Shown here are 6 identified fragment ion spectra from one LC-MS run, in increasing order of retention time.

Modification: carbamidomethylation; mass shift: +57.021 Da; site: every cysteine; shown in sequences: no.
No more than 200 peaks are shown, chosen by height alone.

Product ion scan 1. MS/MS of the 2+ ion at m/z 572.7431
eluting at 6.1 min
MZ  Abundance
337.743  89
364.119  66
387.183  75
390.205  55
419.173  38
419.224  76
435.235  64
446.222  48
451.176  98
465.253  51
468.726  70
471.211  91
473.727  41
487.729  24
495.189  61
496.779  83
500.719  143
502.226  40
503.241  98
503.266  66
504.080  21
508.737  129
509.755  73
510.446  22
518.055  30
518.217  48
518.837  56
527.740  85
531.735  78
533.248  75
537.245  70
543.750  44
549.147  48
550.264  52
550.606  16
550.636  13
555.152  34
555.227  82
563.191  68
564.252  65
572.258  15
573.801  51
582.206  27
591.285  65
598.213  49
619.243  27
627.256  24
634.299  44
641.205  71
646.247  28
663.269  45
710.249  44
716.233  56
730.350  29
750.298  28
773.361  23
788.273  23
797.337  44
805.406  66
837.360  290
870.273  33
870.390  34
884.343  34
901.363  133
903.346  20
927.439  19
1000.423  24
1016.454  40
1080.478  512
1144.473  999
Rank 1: SGVGM(+15.99)M(+15.99)DCKK
Confidence: probable
Mass error: -0.5 ppm
Share of listed intensity explained: 37%
Bonds covered: 5 of 9
Protein: Elongation factor Ts (tsf, B8GWS2)
Species: Caulobacter vibrioides
Order taken from the database: S1-G2, G4-M6
Fragment ions: 435.235 y3, 451.176 y7^2, 500.719 y8^2, 533.248 y4-17, 550.264 y4, 646.247 b7-64, 710.249 b7, 837.360 y7-64, 870.273 b8, 884.343 y7-17, 901.363 y7, 1000.423 y8, 1144.473 precursor

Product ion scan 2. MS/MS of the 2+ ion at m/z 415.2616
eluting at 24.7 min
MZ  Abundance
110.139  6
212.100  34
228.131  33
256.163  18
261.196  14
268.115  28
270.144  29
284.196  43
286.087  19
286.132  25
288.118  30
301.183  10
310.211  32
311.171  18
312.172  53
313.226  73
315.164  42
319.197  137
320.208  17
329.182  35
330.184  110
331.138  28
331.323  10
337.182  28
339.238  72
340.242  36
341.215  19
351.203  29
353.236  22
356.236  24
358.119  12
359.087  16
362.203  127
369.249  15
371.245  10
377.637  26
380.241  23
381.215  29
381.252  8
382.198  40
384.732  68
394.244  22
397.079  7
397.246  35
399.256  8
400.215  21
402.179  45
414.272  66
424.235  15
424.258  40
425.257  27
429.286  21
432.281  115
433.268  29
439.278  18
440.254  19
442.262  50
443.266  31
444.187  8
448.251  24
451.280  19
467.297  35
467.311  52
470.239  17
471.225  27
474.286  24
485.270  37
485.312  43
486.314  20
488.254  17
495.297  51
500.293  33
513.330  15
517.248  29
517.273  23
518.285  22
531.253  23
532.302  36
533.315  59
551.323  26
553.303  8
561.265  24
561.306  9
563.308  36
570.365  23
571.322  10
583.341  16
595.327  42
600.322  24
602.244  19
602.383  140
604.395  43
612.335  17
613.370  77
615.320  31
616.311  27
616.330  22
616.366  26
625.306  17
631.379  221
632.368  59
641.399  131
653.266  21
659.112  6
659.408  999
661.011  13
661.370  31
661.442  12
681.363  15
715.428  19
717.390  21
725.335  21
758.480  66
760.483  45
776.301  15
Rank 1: AVGGILTAK
Confidence: secure
Mass error: +2.1 ppm
Share of listed intensity explained: 36%
Bonds covered: 5 of 8
Protein: Phenylalanine--tRNA ligase beta subunit (pheT, Q9A9E5)
Species: Caulobacter vibrioides
Order taken from the database: G4-I5, T7-K9
Fragment ions: 228.131 b3, 284.196 GIL internal, 301.183 y3-18, 319.197 y3, 341.215 GGIL internal, 399.256 ILTA internal, 414.272 y4-18, 432.281 y4, 602.383 y6, 641.399 y7-18, 659.408 y7, 758.480 y8

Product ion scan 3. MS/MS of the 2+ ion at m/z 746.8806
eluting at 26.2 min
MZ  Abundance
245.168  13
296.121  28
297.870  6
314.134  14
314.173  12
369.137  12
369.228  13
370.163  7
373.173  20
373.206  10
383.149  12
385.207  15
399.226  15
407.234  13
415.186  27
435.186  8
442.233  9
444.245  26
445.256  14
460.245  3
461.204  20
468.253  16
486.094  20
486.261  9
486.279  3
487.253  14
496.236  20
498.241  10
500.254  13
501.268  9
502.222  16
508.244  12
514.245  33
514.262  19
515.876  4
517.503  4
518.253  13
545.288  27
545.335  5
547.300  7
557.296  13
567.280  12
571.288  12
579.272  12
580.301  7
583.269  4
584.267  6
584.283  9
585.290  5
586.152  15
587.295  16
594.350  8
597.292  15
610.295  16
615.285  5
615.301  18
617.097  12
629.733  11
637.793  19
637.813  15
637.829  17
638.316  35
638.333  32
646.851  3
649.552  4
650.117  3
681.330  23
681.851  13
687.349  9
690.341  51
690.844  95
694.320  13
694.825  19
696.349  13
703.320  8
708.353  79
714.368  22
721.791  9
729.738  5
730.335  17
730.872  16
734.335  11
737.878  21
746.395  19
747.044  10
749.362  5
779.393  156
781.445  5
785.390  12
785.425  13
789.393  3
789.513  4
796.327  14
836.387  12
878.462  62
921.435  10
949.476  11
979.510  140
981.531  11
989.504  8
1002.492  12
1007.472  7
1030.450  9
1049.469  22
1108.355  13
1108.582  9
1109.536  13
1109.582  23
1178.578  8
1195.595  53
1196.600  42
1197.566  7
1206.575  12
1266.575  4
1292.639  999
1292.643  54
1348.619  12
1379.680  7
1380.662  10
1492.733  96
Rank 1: ISPSETVAYTAEPK
Confidence: secure
Mass error: +0.6 ppm
Share of listed intensity explained: 60%
Bonds covered: 11 of 13
Protein: DNA ligase (ligA, B8H5Y7)
Species: Caulobacter vibrioides
Order taken from the database: E12-K14
Fragment ions: 314.134 PSE internal, 373.206 y3, 385.207 b4, 444.245 y4, 496.236 b5-18, 514.245 b5, 545.288 y5, 585.290 PSETVA internal, 597.292 b6-18, 615.301 b6, 637.813 y12-18^2, 638.316 y12-17^2, 681.330 y13-18^2, 690.341 y13^2, 696.349 b7-18, 708.353 y6, 714.368 b7, 737.878 precursor-18^2, 779.393 y7, 785.390 b8, 878.462 y8, 979.510 y9, 1178.578 y11-17, 1195.595 y11, 1196.600 y11 isotope, 1292.639 y12, 1379.680 y13

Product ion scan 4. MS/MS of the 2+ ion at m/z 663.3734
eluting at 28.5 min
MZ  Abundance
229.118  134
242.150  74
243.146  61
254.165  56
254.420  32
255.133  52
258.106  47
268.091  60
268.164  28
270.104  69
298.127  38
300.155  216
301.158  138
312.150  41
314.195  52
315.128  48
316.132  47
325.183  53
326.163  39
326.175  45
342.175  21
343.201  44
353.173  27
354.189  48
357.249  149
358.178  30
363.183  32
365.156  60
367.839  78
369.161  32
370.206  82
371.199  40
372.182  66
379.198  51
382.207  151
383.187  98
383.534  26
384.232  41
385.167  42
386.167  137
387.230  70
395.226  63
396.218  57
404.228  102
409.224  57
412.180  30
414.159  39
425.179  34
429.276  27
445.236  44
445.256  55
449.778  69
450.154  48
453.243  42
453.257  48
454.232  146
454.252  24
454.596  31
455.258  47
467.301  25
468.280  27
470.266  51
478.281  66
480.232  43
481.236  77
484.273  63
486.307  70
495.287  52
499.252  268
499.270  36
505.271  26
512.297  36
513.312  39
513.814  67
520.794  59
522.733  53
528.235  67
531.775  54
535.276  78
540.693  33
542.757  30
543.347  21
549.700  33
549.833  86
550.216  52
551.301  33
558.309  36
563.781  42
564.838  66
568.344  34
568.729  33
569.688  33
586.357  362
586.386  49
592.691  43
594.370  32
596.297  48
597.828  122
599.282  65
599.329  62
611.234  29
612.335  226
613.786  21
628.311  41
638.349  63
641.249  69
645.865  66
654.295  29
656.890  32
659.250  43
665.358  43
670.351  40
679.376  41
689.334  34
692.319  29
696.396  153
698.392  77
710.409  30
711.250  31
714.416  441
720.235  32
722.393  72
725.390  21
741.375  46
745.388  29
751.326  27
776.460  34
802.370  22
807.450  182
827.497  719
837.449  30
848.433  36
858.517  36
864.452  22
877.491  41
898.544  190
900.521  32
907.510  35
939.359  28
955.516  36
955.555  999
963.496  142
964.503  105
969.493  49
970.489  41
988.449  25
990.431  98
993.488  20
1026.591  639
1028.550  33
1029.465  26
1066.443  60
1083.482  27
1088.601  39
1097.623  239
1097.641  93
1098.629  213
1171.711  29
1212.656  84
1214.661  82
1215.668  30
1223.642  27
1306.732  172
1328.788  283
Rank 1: LDAAGAIQTQPIK
Confidence: secure
Mass error: -2.1 ppm
Share of listed intensity explained: 45%
Bonds covered: 9 of 12
Protein: Para-aminobenzoate synthetase component I (CCNA_03048, A0A0H3CAL9)
Species: Caulobacter vibrioides
Order taken from the database: T9-Q10, P11-K13
Fragment ions: 229.118 b2, 242.150 IQ internal, 300.155 b3, 315.128 DAAG internal, 357.249 y3, 370.206 GAIQ internal, 449.778 y8^2, 467.301 y4-18, 468.280 y4-17, 478.281 y9^2, 481.236 b6-18, 499.252 b6, 568.344 y5-18, 586.357 y5, 597.828 y12-18^2, 612.335 b7, 696.396 y6-18, 714.416 y6, 722.393 b8-18, 827.497 y7, 898.544 y8, 955.555 y9, 969.493 b10, 970.489 b10 isotope, 1026.591 y10, 1097.623 y11, 1098.629 y11 isotope, 1212.656 y12

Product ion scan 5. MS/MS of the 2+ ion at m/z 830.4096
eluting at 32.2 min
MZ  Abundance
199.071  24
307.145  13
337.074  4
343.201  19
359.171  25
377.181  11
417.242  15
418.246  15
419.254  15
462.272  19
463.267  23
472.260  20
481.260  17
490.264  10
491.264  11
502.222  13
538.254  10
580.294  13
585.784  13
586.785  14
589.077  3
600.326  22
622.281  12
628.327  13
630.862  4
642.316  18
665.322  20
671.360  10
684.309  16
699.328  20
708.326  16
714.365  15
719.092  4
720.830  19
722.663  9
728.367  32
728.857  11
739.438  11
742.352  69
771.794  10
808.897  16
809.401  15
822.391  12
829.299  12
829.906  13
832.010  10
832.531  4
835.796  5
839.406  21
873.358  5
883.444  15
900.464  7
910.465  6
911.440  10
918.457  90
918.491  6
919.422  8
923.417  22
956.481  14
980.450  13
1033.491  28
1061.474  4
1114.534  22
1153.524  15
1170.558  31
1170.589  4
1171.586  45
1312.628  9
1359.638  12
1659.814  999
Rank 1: GFTALHDPAGFENGVK
Confidence: secure
Mass error: -0.4 ppm
Share of listed intensity explained: 69%
Bonds covered: 8 of 15
Protein: Carboxymethylenebutenolidase (CCNA_00511, A0A0H3C611)
Species: Caulobacter vibrioides
Order taken from the database: G1-F2, T3-A4, A9-F11, N13-K16
Fragment ions: 359.171 b4-18, 377.181 b4, 417.242 y4, 462.272 a5, 472.260 b5-18, 490.264 b5, 585.784 y11^2, 622.281 b12^2, 642.316 y12^2, 728.367 y14^2, 742.352 b7, 839.406 b8, 900.464 y9-18, 918.457 y9, 1033.491 y10, 1114.534 b11, 1153.524 y11-17, 1170.558 y11, 1659.814 precursor

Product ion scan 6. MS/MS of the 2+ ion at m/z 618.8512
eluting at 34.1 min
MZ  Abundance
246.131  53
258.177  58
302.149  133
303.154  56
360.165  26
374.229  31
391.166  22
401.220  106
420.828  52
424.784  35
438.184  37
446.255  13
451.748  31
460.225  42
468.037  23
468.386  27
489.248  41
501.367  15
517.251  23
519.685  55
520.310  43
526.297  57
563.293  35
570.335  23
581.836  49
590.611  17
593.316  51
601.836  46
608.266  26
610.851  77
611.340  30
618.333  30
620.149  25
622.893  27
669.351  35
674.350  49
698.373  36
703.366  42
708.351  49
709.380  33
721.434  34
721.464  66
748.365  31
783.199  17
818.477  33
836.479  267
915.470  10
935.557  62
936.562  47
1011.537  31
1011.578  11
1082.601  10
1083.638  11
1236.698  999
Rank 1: GPFVDGYLLKK
Confidence: probable
Mass error: -2.9 ppm
Share of listed intensity explained: 58%
Bonds covered: 5 of 10
Protein: Small ribosomal subunit protein uS19 (rpsS, B8H4D8)
Species: Caulobacter vibrioides
Order taken from the database: G1-P2, G6-Y7, L8-K11
Fragment ions: 258.177 y2-17, 302.149 b3, 303.154 b3 isotope, 401.220 b4, 501.367 y4, 581.836 y10-17^2, 721.464 y6, 818.477 y7-18, 836.479 y7, 935.557 y8, 936.562 y8 isotope, 1082.601 y9, 1236.698 precursor

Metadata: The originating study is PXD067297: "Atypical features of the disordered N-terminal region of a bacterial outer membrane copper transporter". The sample was taken from Caulobacter vibrioides NA1000. The sample: strain: NA1000; medium: PYE. Proteins were cut into peptides with trypsin. Acquisition was done on timsTOF Pro.